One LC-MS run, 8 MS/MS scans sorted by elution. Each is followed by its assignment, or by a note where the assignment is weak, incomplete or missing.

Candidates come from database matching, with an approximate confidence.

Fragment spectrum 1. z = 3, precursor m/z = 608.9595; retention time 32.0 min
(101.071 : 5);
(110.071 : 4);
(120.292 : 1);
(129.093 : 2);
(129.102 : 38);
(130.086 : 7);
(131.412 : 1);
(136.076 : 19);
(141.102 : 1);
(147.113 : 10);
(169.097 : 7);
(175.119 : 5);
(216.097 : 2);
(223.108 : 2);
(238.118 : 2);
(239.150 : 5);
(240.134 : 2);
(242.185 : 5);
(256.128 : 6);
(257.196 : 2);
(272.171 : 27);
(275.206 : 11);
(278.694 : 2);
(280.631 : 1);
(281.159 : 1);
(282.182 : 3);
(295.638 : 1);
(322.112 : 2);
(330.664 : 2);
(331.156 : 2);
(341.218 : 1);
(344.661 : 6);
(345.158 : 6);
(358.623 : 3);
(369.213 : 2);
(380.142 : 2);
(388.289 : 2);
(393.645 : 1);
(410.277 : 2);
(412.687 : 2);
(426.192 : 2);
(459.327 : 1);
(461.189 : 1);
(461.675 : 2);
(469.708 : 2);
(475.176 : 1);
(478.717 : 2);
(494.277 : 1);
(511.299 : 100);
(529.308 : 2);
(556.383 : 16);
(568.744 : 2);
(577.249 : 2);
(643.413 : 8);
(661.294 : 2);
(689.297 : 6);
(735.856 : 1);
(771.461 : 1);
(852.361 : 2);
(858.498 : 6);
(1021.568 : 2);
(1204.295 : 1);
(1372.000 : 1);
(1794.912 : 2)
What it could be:
* QKS[Phospho]DHGAYSQSPAIKK (prob. 98%)
Molecular formula: C75H122N23O28P
Bonds covered: 9 of 15
Fragment assignments: a(1) (101.071) | Imm-H (110.071) | y(1)-H2O (129.102) | y(1)-NH3 (130.086) | Imm-Y (136.076) | y(1) (147.113) | SPA-H2O internal (238.118) | b(2)-H2O (239.150) | b(2)-NH3 (240.134) | SPA internal (256.128) | y(2)-H2O (257.196) | y(2) (275.206) | y(5)++ (278.694) | PAI internal (282.182) | b(6)-NH3++ (358.623) | SPAI internal (369.213) | y(3) (388.289) | b(7)-H2O++ (393.645) | PAIK internal (410.277) | y(4) (459.327) | b(8)-H2O++ (475.176) | b(9)-H3PO4++ (478.717) | y(5) (556.383) | y(6) (643.413) | y(14)-H3PO4++ (735.856) | y(7) (771.461) | y(8) (858.498) | y(9) (1021.568)

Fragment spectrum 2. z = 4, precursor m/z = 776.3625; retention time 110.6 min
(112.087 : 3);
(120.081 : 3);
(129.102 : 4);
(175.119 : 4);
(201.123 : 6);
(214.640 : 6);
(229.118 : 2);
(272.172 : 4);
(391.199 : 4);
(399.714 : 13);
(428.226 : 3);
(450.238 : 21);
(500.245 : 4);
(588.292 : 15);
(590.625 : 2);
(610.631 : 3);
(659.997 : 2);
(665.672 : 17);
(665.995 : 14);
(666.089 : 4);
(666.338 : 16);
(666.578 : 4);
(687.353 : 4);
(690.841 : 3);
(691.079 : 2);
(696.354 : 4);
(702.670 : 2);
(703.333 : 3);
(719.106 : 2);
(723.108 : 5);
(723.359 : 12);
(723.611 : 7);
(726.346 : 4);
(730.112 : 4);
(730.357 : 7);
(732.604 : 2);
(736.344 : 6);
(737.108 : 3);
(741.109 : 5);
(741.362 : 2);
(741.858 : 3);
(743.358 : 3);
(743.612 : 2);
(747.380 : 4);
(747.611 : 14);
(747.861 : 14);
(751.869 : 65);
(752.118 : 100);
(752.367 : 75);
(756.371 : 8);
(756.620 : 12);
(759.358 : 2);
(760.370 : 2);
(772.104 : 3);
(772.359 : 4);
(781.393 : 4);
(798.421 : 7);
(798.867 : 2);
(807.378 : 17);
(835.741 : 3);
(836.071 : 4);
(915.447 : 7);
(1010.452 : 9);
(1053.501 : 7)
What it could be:
* DLDRPESQS[Phospho]PKRPPEDFETPSGERPR (prob. 70%)
* DLDRPES[Phospho]QSPKRPPEDFETPSGERPR (prob. 15%)
The site of the modification is ambiguous.
Fragment assignments (first sequence): Imm-R-NH3 (112.087) | Imm-F (120.081) | y(1) (175.119) | a(2) (201.123) | y(3)++ (214.640) | b(2) (229.118) | y(2) (272.172) | y(7)-NH3++ (391.199) | y(7)++ (399.714) | y(8)++ (450.238) | b(4) (500.245) | y(10)++ (588.292) | y(15)+++ (590.625) | y(17)+++ (665.672) | b(12)-H3PO4++ (696.354) | b(6) (726.346) | b(12)-H2O++ (736.344) | parent-H3PO4++++ (751.869) | parent-H3PO4++++ M+1 (752.118) | parent-H3PO4++++ M+2 (752.367) | parent-NH3++++ (772.104) | parent-NH3++++ M+1 (772.359) | y(7)-NH3 (781.393) | y(7) (798.421) | y(14)-NH3++ (798.867) | y(14)++ (807.378) | b(16)-H3PO4++ (915.447) | b(9)-H3PO4 (1010.452) | b(18)-H3PO4++ (1053.501)

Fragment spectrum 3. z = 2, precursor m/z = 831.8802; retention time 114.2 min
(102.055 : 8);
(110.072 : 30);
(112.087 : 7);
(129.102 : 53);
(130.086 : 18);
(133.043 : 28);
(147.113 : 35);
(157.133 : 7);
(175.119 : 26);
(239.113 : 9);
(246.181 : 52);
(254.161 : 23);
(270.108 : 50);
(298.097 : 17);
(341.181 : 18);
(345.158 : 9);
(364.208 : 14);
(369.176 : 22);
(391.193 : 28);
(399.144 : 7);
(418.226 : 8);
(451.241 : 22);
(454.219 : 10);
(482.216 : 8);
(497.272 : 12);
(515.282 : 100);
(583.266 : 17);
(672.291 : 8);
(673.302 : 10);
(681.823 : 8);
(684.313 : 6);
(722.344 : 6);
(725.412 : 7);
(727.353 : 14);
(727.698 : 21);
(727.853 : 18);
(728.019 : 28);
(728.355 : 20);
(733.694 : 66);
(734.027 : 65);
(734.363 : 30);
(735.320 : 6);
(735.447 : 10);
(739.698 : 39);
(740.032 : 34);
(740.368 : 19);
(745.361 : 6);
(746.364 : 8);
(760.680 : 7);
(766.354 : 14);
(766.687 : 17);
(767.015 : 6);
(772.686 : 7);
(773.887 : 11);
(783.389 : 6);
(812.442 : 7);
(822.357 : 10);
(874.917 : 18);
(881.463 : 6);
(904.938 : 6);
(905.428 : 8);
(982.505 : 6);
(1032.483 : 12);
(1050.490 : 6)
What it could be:
* ALC[Carbamidomethyl]HTTS[Phospho]SPLPGDVK (prob. 75%)
* ALC[Carbamidomethyl]HTTSS[Phospho]PLPGDVK (prob. 20%)
The site of the modification is ambiguous.
Fragment assignments (first sequence): Imm-H (110.072) | y(1)-H2O (129.102) | y(1)-NH3 (130.086) | Imm-C(cam) (133.043) | y(1) (147.113) | a(2) (157.133) | y(2) (246.181) | PGD internal (270.108) | b(3) (345.158) | PGDV internal (369.176) | C[Carbamidomethyl]HT internal (399.144) | y(4) (418.226) | a(4) (454.219) | b(4) (482.216) | y(5)-H2O (497.272) | y(5) (515.282) | b(5) (583.266) | b(6) (684.313) | y(7) (725.412) | y(8) (812.442) | y(9)-H3PO4 (881.463) | b(10)-H3PO4 (1050.490)

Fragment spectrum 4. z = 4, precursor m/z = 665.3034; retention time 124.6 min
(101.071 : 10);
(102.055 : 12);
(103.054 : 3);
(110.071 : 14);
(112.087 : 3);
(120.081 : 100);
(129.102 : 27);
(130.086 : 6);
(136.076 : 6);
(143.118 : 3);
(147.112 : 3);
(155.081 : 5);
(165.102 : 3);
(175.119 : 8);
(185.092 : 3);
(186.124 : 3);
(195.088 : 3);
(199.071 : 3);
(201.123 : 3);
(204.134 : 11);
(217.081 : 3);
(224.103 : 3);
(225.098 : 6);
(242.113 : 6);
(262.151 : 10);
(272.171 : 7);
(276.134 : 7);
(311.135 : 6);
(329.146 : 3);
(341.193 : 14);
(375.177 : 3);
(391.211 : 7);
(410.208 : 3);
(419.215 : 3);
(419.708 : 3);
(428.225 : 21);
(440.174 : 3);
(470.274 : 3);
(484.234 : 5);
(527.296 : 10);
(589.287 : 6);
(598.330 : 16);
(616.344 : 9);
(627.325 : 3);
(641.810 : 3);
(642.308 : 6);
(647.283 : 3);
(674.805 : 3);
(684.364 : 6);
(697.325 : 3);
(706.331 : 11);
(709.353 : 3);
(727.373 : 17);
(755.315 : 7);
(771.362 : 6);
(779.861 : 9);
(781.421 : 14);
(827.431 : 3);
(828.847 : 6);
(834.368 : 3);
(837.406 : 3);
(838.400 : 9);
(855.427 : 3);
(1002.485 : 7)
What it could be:
* RVNSNGKES[Phospho]PGSSEFFQEAVSHGK (prob. 70%)
* RVNS[Phospho]NGKESPGSSEFFQEAVSHGK (prob. 15%)
* RVNSNGKESPGS[Phospho]SEFFQEAVSHGK (prob. 10%)
The site of the modification is ambiguous.
Fragment assignments (first sequence): Imm-Q (101.071) | Imm-E (102.055) | Imm-H (110.071) | Imm-R-NH3 (112.087) | b(2)-NH3++ (120.081) | y(1)-H2O (129.102) | y(1)-NH3 (130.086) | y(1) (147.112) | PG internal (155.081) | y(2)-H2O (186.124) | HG internal (195.088) | SE-H2O internal (199.071) | y(2) (204.134) | SE internal (217.081) | PGS-H2O internal (224.103) | SH internal (225.098) | PGS internal (242.113) | FQ internal (276.134) | QEA-H2O internal (311.135) | QEA internal (329.146) | y(3) (341.193) | y(4)-H2O (410.208) | y(8)-H2O++ (419.215) | y(8)-NH3++ (419.708) | y(4) (428.225) | y(5) (527.296) | y(6) (598.330) | b(13)-H3PO4++ (641.810) | b(12)++ (647.283) | y(12)-NH3++ (674.805) | b(14)-H3PO4++ (706.331) | y(7)-H2O (709.353) | y(7) (727.373) | b(14)++ (755.315) | b(15)-H3PO4++ (779.861) | b(15)++ (828.847) | y(8)-NH3 (838.400) | y(8) (855.427) | y(9) (1002.485)

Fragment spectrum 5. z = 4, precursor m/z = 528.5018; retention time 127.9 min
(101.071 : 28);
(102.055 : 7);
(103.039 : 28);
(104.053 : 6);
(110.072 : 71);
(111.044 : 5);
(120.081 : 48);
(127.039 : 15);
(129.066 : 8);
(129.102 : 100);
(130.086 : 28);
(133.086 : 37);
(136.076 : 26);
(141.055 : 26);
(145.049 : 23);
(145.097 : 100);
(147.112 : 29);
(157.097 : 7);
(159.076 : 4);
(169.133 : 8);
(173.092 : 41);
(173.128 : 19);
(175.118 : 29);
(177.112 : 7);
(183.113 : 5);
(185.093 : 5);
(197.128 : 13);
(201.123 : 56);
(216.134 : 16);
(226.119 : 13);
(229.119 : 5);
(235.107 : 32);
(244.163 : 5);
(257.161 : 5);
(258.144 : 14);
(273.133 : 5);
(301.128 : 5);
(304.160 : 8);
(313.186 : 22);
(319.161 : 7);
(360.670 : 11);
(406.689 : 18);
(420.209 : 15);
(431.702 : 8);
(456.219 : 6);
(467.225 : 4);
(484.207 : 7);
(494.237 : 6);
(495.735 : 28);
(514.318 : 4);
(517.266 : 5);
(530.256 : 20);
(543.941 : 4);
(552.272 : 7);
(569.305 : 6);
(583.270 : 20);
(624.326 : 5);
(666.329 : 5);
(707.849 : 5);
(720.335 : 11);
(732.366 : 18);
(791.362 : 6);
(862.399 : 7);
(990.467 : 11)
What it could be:
* TANPSKT[Phospho]IDLGAAAHYTGDK (prob. 65%)
* TANPS[Phospho]KTIDLGAAAHYTGDK (prob. 30%)
The site of the modification is ambiguous.
Fragment assignments (first sequence): Imm-H (110.072) | y(1)-H2O (129.102) | y(1)-NH3 (130.086) | Imm-Y (136.076) | a(2) (145.097) | y(1) (147.112) | b(2) (173.092) | PSK internal (313.186) | y(3) (319.161) | y(6)++ (360.670) | y(4) (420.209) | y(8)++ (431.702) | y(9)++ (467.225) | y(10)++ (495.735) | y(11)++ (552.272) | y(5) (583.270) | y(13)++ (666.329) | y(14)-H3PO4++ (707.849) | y(6) (720.335) | y(7) (791.362) | y(8) (862.399) | y(10) (990.467)

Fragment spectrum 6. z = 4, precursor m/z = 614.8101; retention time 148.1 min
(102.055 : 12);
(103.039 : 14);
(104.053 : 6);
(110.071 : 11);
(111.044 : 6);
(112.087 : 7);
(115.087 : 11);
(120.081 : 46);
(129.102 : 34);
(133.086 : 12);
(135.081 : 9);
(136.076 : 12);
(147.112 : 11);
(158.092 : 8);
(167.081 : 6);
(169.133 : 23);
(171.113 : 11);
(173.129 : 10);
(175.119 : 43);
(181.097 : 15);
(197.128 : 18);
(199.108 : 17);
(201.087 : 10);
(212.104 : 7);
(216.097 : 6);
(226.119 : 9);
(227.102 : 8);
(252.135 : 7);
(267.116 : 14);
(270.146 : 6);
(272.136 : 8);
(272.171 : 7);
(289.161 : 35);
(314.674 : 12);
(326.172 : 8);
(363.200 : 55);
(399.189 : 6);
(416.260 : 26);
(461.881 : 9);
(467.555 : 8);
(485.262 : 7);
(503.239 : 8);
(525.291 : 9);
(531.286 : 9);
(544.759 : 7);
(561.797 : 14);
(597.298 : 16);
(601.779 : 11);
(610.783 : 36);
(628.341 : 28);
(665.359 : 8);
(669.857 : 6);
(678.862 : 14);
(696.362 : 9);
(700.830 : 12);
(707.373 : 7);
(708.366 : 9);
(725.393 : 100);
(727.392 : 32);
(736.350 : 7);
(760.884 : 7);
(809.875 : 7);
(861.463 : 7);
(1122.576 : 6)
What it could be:
* SKRHT[Phospho]LAMTNPTAEIPPDLQR (prob. 45%)
* S[Phospho]KRHTLAMTNPTAEIPPDLQR (prob. 40%)
The site of the modification is ambiguous.
Fragment assignments (first sequence): Imm-E (102.055) | Imm-M (104.053) | Imm-H (110.071) | Imm-R-NH3 (112.087) | y(1)-NH3 (158.092) | y(1) (175.119) | b(2)-NH3 (199.108) | AE internal (201.087) | NP internal (212.104) | TN internal (216.097) | PTA-H2O internal (252.135) | PTA internal (270.146) | y(5)++ (314.674) | PDL internal (326.172) | y(6)++ (363.200) | PTAE internal (399.189) | y(3) (416.260) | b(8)++ (503.239) | y(4) (531.286) | b(9)-H2O++ (544.759) | b(10)-H3PO4++ (561.797) | b(10)-H2O++ (601.779) | b(10)++ (610.783) | y(5) (628.341) | b(13)-H3PO4++ (696.362) | b(12)-H2O++ (700.830) | y(6)-NH3 (708.366) | y(6) (725.393) | b(13)-H2O++ (736.350) | b(14)-H3PO4++ (760.884) | b(14)++ (809.875) | b(10)-H3PO4 (1122.576)

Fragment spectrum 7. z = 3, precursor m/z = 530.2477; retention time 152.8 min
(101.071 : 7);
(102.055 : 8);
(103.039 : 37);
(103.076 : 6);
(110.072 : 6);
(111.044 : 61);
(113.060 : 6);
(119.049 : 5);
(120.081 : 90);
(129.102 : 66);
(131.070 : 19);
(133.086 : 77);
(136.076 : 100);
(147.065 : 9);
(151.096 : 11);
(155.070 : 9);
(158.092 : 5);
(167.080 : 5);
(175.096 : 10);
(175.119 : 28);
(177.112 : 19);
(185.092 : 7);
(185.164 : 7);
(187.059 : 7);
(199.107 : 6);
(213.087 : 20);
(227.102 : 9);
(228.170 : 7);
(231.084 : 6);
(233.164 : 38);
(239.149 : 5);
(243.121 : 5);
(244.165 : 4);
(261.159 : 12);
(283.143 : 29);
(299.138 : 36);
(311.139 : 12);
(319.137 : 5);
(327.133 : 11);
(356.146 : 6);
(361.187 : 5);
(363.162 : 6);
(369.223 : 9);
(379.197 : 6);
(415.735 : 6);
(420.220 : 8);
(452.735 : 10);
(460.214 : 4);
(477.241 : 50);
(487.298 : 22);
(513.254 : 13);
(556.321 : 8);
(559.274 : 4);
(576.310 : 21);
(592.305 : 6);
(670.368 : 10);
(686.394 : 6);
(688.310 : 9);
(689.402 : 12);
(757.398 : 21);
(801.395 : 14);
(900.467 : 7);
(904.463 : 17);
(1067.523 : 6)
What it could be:
* IFYYFSNS[Phospho]PSKR (prob. 95%)
Molecular formula: C72H102N17O22P
Bonds covered: 3 of 11
Fragment assignments: Imm-F (120.081) | Imm-Y (136.076) | y(1)-NH3 (158.092) | y(1) (175.119) | a(2) (233.164) | b(2) (261.159) | y(5)-NH3++ (319.137) | y(7)-H3PO4++ (379.197) | y(8)-H3PO4++ (452.735) | y(4) (487.298) | y(5)-H3PO4 (556.321) | y(6)-H3PO4 (670.368) | y(7)-H3PO4 (757.398) | y(8)-H3PO4 (904.463) | y(9)-H3PO4 (1067.523)

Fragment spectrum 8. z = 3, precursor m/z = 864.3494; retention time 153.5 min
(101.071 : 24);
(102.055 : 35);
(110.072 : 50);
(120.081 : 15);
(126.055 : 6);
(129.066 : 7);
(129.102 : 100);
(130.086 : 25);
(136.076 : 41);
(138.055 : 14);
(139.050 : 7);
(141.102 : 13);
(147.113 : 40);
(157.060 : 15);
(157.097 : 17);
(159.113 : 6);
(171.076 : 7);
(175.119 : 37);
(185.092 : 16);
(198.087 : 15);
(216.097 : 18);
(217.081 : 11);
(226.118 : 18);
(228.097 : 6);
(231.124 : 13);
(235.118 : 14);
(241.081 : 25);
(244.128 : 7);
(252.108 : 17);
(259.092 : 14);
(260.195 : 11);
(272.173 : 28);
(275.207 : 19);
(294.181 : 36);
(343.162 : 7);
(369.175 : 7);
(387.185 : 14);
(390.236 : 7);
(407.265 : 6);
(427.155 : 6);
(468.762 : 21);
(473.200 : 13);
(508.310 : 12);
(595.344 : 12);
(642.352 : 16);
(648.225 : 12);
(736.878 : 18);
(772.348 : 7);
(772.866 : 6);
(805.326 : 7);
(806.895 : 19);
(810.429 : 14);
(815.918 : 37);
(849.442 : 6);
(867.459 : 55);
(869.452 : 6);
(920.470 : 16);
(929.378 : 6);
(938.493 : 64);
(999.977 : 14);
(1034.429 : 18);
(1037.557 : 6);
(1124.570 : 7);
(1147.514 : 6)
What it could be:
* YS[Phospho]QGDDDGSSSSGGSSVAGSQSTLFK (prob. 25%)
* YSQGDDDGSSSSGGS[Phospho]SVAGSQSTLFK (prob. 15%)
* YSQGDDDGSSSSGGSS[Phospho]VAGSQSTLFK (prob. 15%)
* YSQGDDDGSSSS[Phospho]GGSSVAGSQSTLFK (prob. 10%)
The site of the modification is ambiguous.
Fragment assignments (first sequence): Imm-Q (101.071) | Imm-F (120.081) | y(1)-H2O (129.102) | y(1)-NH3 (130.086) | Imm-Y (136.076) | y(1) (147.113) | AGS-H2O internal (198.087) | AGS internal (216.097) | y(2) (294.181) | y(3)-NH3 (390.236) | y(3) (407.265) | y(4) (508.310) | y(5) (595.344) | b(6)-H3PO4 (648.225) | y(7) (810.429) | y(8)-H2O (849.442) | y(8) (867.459) | y(9) (938.493) | y(10) (1037.557)

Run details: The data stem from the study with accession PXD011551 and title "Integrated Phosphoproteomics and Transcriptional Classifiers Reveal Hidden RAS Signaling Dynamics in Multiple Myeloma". The sample comes from Homo sapiens. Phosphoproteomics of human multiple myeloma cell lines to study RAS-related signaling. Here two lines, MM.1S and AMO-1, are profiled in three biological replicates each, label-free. Experimental condition: health: multiple myeloma; strain: AMO-1; extract: phosphopeptide enrichment (Fe3+-IMAC). Proteolysis: trypsin. Which instrument and fragmentation? Q Exactive Plus and HCD.